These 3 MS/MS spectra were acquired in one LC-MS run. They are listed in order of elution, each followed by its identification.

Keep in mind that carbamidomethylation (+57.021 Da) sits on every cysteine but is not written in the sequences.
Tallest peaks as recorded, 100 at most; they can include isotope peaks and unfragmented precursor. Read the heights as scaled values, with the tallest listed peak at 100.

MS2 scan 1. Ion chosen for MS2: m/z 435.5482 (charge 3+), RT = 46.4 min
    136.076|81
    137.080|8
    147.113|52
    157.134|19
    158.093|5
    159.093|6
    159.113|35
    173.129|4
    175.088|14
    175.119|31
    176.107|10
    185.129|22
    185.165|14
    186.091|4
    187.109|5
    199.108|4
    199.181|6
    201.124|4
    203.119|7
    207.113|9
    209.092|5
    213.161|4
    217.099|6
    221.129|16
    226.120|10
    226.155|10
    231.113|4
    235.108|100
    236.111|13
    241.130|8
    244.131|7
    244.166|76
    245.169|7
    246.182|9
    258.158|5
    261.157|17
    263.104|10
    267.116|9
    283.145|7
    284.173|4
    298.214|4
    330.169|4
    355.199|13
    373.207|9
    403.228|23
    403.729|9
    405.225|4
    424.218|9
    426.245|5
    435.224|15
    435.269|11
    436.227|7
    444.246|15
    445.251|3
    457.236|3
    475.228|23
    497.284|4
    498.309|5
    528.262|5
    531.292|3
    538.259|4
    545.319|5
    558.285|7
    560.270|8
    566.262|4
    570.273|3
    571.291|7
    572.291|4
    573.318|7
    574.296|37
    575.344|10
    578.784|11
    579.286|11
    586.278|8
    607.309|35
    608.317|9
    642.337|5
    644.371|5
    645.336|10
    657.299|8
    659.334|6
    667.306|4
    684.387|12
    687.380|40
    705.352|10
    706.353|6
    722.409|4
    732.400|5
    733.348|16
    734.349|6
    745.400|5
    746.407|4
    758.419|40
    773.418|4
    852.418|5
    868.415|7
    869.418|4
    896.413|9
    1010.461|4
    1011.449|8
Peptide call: FTRPACFYNK as its M+1 isotope
Conf.: firm
Formula: C60H86N16O15S
Calculated monoisotopic mass: 1302.6179 Da
Annotated peaks: imm(Y) at 136.08 | imm(Y) iso1 at 137.08 | y1 at 147.11 | b3 2+ at 203.12 | a2 at 221.13 | b2-H2O at 231.11 | y2-NH3 at 244.13 | y2 at 261.16 | b3 at 405.23 | y3 at 424.22 | internal-TRPA at 426.25 | y8 2+ at 528.26 | a5 at 545.32 | y9-NH3 2+ at 570.27 | y4 at 571.29 | y4 iso1 at 572.29 | b5 at 573.32 | y9 2+ at 578.78 | y9 2+ iso1 at 579.29 | a6 at 705.35 | a6 iso1 at 706.35 | b6 at 733.35 | b6 iso1 at 734.35

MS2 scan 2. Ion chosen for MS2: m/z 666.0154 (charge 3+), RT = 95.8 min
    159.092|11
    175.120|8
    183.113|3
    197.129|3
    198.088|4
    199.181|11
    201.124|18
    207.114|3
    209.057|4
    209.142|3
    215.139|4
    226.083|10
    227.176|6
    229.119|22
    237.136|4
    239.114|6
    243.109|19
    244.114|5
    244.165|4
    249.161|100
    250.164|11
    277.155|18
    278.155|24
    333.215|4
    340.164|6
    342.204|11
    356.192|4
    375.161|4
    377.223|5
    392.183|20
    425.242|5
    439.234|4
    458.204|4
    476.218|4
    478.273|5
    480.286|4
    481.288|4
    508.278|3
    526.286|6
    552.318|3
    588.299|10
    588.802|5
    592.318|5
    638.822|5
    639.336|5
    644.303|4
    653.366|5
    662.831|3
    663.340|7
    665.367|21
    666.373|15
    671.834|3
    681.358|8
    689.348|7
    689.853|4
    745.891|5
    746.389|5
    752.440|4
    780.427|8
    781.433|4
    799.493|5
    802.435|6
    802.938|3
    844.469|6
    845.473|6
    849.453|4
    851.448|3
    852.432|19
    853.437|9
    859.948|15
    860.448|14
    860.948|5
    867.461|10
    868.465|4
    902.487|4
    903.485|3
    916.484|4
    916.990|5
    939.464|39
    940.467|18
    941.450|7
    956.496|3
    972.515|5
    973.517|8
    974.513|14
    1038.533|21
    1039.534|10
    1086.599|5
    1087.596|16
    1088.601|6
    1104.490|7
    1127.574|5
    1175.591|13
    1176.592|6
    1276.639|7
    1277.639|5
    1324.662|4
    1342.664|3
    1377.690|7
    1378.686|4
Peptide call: YLDLLTTHVSPYNTVMK as its M+1 isotope
Conf.: firm
Formula: C91H143N21O27S
Calculated monoisotopic mass: 1994.0183 Da
Annotated peaks: internal-TV-H2O at 183.11 | internal-LT-H2O at 197.13 | internal-LL-CO at 199.18 | internal-TV at 201.12 | internal-HV-CO at 209.14 | internal-LT at 215.14 | internal-LL at 227.18 | internal-LD at 229.12 | internal-HV at 237.14 | internal-TH at 239.11 | a2 at 249.16 | a2 iso1 at 250.16 | b2 at 277.16 | y2 at 278.16 | internal-TTH at 340.16 | internal-LDL at 342.20 | y3 at 377.22 | b3 at 392.18 | internal-TTHV at 439.23 | internal-PYNT at 476.22 | y4 at 478.27 | y10 2+ at 588.30 | y10 2+ iso1 at 588.80 | y5 at 592.32 | y11 2+ at 638.82 | y12 2+ at 689.35 | y12 2+ iso1 at 689.85 | y13 2+ at 745.89 | y13 2+ iso1 at 746.39 | y14 2+ at 802.44 | y14 2+ iso1 at 802.94 | y7 at 852.43 | y7 iso1 at 853.44 | y15 2+ at 859.95 | y15 2+ iso1 at 860.45 | y15 2+ iso2 at 860.95 | y16 2+ at 916.48 | y16 2+ iso1 at 916.99 | y8 at 939.46 | y8 iso1 at 940.47 | y9 at 1038.53 | y9 iso1 at 1039.53 | y10 at 1175.59 | y10 iso1 at 1176.59 | y11 at 1276.64 | y11 iso1 at 1277.64 | y12 at 1377.69 | y12 iso1 at 1378.69

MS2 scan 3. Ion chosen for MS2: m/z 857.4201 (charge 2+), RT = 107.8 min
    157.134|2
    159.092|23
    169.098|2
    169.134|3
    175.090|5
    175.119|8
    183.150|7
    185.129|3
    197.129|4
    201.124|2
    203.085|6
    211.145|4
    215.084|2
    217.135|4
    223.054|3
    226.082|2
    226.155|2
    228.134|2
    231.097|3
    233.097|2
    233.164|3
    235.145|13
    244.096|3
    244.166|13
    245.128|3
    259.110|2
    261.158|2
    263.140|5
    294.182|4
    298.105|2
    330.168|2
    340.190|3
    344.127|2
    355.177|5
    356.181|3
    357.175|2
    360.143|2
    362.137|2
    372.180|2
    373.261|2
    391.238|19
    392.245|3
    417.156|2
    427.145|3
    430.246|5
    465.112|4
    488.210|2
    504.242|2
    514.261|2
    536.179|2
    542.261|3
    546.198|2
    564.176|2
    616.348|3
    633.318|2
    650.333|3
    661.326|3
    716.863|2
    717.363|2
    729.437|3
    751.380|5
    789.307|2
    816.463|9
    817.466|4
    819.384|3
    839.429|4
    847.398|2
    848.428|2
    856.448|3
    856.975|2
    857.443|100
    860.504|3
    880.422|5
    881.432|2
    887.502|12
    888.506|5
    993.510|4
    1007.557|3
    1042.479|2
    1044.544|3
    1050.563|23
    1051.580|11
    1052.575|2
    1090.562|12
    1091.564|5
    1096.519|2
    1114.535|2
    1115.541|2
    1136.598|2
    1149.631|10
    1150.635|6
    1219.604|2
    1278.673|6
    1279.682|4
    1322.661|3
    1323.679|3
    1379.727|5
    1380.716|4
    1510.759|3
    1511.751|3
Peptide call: AMMTEVYASIQDVVR as its M+1 isotope
Conf.: firm
Formula: C73H121N19O24S2
Calculated monoisotopic mass: 1711.8273 Da
From protein: alpha-glucosidase (BmMal1, H9J0L9)
Annotated peaks: a2 at 175.09 | y1 at 175.12 | b2 at 203.09 | internal-TEV at 330.17 | internal-MTE-H2O at 344.13 | internal-IQD at 357.18 | internal-MTE at 362.14 | y3 at 373.26 | b4-H2O at 417.16 | b5-H2O at 546.20 | y5 at 616.35 | y6 at 729.44 | y7 at 816.46 | y7 iso1 at 817.47 | precursor-NH3 2+ at 848.43 | y8 at 887.50 | y8 iso1 at 888.51 | y9 at 1050.56 | y10 at 1149.63 | y10 iso1 at 1150.64 | y11 at 1278.67 | y11 iso1 at 1279.68 | y12 at 1379.73 | y13 at 1510.76 | y13 iso1 at 1511.75

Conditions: Sample: Bombyx mori. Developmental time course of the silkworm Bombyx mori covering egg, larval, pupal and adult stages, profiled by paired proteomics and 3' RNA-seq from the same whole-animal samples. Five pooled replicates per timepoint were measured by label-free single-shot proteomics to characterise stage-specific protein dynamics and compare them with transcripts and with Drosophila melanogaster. Conditions of this sample: material: whole animal; time: pupa, day 3 post-pupation; stage: pupa. The sample was digested using trypsin. Note that the data were acquired on Orbitrap Exploris 480 with HCD fragmentation.